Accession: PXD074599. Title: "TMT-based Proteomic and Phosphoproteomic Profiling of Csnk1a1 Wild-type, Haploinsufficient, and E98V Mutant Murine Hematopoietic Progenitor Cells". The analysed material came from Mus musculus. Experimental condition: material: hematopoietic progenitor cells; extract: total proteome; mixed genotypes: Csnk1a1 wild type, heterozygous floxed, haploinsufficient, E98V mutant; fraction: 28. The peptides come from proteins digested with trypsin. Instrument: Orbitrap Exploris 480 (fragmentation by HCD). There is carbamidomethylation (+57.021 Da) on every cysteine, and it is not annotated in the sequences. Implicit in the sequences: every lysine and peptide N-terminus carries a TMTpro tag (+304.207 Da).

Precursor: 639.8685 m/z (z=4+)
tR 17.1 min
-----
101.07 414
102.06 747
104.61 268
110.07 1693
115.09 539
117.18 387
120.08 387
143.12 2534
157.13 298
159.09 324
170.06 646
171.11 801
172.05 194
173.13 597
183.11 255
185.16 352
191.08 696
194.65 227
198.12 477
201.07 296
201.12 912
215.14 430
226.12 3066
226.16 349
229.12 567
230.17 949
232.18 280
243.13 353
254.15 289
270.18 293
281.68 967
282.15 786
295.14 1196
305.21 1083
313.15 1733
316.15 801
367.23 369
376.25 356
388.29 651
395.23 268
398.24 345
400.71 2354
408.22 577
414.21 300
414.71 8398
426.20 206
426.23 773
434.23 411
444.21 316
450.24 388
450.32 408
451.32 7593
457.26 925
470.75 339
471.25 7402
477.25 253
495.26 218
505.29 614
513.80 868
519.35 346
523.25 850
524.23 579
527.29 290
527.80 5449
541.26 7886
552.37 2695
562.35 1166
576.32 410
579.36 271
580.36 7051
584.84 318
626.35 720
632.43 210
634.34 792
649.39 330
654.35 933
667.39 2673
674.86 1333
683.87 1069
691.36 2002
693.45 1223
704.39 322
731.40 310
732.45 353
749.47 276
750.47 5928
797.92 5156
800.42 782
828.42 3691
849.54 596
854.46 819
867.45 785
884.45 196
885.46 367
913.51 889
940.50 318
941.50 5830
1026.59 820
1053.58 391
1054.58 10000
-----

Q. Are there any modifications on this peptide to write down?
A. None.

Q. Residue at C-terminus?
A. That is lysine (K).

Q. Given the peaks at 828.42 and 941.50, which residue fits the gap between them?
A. Gap of 113.08 observed, consistent with residue mass 113.08 for leucine or isoleucine (L/I).

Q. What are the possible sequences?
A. AEEGHLIPQSLDLVGLEK
How sure: almost certain

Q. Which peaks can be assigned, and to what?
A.
101.07,immonium Q
102.06,immonium E
110.07,immonium H
143.12,internal-GL-CO
171.11,internal-GL
173.13,internal-SL-CO
183.11,internal-SL-H2O
198.12,internal-PQ-CO
201.12,internal-SL
215.14,internal-LE-CO
226.12,internal-PQ
226.16,y1++
229.12,internal-LD
243.13,internal-LE
270.18,internal-LVG
281.68,y2-H2O++
295.14,internal-PQS-H2O
305.21,cleaved tag
313.15,internal-PQS
316.15,internal-SLD
376.25,b1
414.71,b5++
426.23,internal-IPQS
444.21,internal-QSLD
451.32,y1
471.25,b6++
505.29,b2
513.80,y16++++
527.80,b7++
541.26,internal-PQSLD
562.35,y2-H2O
576.32,b8++
580.36,y2
634.34,b3
654.35,internal-PQSLDL
674.86,b10-H2O++
683.87,b10++
691.36,b4
693.45,y3
731.40,b11-H2O++
732.45,y4-H2O
750.47,y4
797.92,b12++
800.42,a5
828.42,b5
849.54,y5
854.46,b13++
913.51,a6
941.50,b6
1026.59,y16++
1054.58,b7